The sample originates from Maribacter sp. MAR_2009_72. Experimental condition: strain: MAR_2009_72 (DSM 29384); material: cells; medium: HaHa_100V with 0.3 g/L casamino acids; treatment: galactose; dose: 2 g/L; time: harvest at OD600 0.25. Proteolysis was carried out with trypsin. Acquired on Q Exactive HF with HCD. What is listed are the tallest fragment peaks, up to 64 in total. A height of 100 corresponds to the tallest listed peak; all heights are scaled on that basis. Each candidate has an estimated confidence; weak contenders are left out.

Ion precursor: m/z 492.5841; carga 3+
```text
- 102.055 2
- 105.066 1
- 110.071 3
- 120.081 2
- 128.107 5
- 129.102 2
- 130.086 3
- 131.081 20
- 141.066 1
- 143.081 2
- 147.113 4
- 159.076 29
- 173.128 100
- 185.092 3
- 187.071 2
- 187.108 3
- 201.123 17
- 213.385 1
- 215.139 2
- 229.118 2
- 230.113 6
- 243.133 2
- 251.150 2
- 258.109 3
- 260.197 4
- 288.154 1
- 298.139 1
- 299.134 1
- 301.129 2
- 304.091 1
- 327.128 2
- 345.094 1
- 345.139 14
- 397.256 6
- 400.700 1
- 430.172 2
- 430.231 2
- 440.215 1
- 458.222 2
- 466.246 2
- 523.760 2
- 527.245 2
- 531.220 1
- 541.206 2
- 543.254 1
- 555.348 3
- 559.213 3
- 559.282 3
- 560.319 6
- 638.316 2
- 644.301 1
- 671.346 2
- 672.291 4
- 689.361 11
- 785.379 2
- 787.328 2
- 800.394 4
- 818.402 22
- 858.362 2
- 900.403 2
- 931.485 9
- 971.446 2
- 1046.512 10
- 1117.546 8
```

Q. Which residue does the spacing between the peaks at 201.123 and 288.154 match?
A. The distance between the peaks is 87.031, which fits the residue mass of serine (S), 87.032.

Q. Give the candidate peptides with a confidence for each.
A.
* SISAADIEEYHIK (confidence 99%)

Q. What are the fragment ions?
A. 102.055 -> Imm-E, 110.071 -> Imm-H, 129.102 -> y1-H2O, 130.086 -> y1-NH3, 131.081 -> internal SA-CO, 141.066 -> internal SA-H2O, 143.081 -> internal AA, 147.113 -> y1, 159.076 -> internal SA, 173.128 -> a2, 187.071 -> internal AD, 201.123 -> b2, 215.139 -> internal IE-CO, 229.118 -> internal DI, 230.113 -> internal SAA, 243.133 -> internal IE, 251.150 -> internal HI, 258.109 -> internal AAD, 260.197 -> y2, 288.154 -> b3, 301.129 -> internal YH, 345.139 -> internal SAAD, 397.256 -> y3, 400.700 -> y6-H2O(2+), 430.172 -> internal EYH, 430.231 -> b5, 466.246 -> y7(2+), 523.760 -> y8(2+), 527.245 -> b6-H2O, 543.254 -> internal EYHI, 559.213 -> internal EEYH, 559.282 -> y9(2+), 560.319 -> y4, 638.316 -> y11(2+), 671.346 -> y5-H2O, 689.361 -> y5, 800.394 -> y6-H2O, 818.402 -> y6, 931.485 -> y7, 1046.512 -> y8, 1117.546 -> y9